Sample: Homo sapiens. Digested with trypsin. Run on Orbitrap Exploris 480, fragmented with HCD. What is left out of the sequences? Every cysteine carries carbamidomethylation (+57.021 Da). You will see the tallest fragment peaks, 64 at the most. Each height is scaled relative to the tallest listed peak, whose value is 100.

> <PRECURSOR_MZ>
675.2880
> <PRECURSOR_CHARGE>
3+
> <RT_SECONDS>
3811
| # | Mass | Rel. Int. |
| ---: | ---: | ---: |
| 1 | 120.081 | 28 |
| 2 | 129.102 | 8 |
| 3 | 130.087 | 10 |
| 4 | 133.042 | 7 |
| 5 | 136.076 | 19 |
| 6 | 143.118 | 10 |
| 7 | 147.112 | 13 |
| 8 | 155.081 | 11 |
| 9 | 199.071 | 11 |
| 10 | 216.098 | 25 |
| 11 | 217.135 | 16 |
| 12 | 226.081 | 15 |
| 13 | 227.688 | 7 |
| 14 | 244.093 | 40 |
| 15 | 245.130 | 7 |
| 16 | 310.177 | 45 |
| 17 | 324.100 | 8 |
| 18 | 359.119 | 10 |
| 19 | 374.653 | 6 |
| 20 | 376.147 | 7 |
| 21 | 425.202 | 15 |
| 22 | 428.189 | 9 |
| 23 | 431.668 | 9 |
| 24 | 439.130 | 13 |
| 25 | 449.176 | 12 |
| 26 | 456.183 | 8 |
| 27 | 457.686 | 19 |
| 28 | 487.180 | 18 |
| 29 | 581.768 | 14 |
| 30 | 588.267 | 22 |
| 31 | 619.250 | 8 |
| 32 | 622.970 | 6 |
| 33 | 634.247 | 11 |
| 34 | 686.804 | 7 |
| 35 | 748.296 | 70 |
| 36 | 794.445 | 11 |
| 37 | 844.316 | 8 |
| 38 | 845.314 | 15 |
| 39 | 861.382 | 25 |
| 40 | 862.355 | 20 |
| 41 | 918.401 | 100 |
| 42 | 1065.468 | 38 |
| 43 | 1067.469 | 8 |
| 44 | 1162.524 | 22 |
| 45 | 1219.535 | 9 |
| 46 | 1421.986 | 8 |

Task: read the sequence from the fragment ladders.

The precursor is at m/z 675.2880, its charge is 3+, and its neutral mass is 2022.842 Da.

y ladder, starting at 19.018 for water plus a proton, read from the C-terminus:
y1 147.112: +128.094 = K
y2 310.177: +163.065 = Y
y3 425.202: +115.025 = D
y4 588.267: +163.065 = Y
y5 748.296: +160.029 = C(+57.02)
y6 861.382: +113.086 = L/I
y7 918.401: +57.019 = G
y8 1065.468: +147.067 = F
y9 1162.524: +97.056 = P
y10 1219.535: +57.011 = G
MH+ minus the last y ion: 804.31 = residues left unassigned

The b series goes from the N-terminus, and its starting value is a proton (1.007):
b2 244.093: +243.086 = a gap (could be D + Q, or E + N, or G + W, in either order)
b3 359.119: +115.026 = D
b4 487.180: +128.061 = Q
b5 634.247: +147.067 = F

From b 634.247, y 1219.535 and the neutral mass: 171.07 = a gap (could be G + N, in either order)

That gives [243.086]DQF[171.07]GPFGLCYDYK; these steps do not settle the rest. L = Leu or Ile.

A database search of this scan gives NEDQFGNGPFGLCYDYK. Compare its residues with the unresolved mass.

- NE: calculated 243.086, observed 243.086
- GN: calculated 171.064, observed 171.07
Total: 2022.842 Da calculated, 2022.842 Da from the precursor.

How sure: 99%
Explained peaks:
147.112 → y1
310.177 → y2
425.202 → y3
588.267 → y4
748.296 → y5
374.653 → y5 2+
861.382 → y6
918.401 → y7
1065.468 → y8
1162.524 → y9
581.768 → y9 2+
1219.535 → y10
244.093 → b2
359.119 → b3
487.180 → b4
634.247 → b5
129.102 → y1-H2O
130.087 → y1-NH3
686.804 → y12-H2O 2+
226.081 → b2-H2O
844.316 → b8-H2O
845.314 → b8-NH3
216.098 → a2
155.081 → int. GP
217.135 → int. PF-CO
245.130 → int. PF
324.100 → int. CY
439.130 → int. CYD
120.081 → immonium F
133.042 → immonium C(cam)
136.076 → immonium Y